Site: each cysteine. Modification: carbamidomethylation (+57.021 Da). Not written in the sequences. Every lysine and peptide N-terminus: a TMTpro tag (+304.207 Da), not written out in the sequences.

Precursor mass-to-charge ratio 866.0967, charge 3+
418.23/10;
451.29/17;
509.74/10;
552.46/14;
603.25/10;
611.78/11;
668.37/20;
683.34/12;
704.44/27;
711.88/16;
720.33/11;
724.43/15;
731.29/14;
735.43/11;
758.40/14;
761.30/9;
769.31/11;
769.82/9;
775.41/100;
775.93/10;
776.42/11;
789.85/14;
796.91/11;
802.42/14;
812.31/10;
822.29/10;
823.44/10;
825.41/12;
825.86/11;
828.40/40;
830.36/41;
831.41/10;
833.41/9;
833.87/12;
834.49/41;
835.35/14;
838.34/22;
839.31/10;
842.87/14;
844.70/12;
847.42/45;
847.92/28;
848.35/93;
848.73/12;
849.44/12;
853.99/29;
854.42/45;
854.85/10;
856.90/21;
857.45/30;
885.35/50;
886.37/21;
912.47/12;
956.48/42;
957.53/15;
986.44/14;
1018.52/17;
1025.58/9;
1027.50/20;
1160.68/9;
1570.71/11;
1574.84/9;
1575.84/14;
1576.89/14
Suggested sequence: M(ox)VLAVSDGELSSTTGPQGQGEGR, 90%
Modified residues: oxidation on M1; Elemental formula: C100[13C]7H179N29[15N]2O41S; Theoretical neutral mass: 2595.2771 Da; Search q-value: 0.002; Protein match: Regulator of G-protein signaling 14 (RGS14, O43566)
Assigned peaks: {"y4": 418.23, "y6": 603.25, "b11^2+": 711.88, "y7": 731.29, "b4": 735.43, "b13-18^2+": 796.91, "y8": 828.40, "b5": 834.49, "b5 isotope": 835.35, "y17^2+": 838.34, "b14-18^2+": 847.42, "b14^2+": 856.90, "y9": 885.35, "y9 isotope": 886.37, "y10": 986.44, "b7-18": 1018.52}

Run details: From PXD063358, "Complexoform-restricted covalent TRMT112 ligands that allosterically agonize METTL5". Sample from Homo sapiens. Experimental condition: strain: Ramos; material: cells; extract: streptavidin enrichment of probe-labelled proteins (protein-directed ABPP); method: TMT multiplex, MS3, Orbitrap; multiplexed conditions: DMSO or competitors FWG-1A, FWG-1B, FWG-2A, FWG-2B (50 µM, 3 h) followed by alkyne probes FWG-3A, FWG-3B, FWG-4A, FWG-4B (10 µM, 1 h); fraction: 05. The sample was digested using trypsin. Dissociation method: CID. Low-resolution MS/MS; allow 0.5 m/z on fragment masses.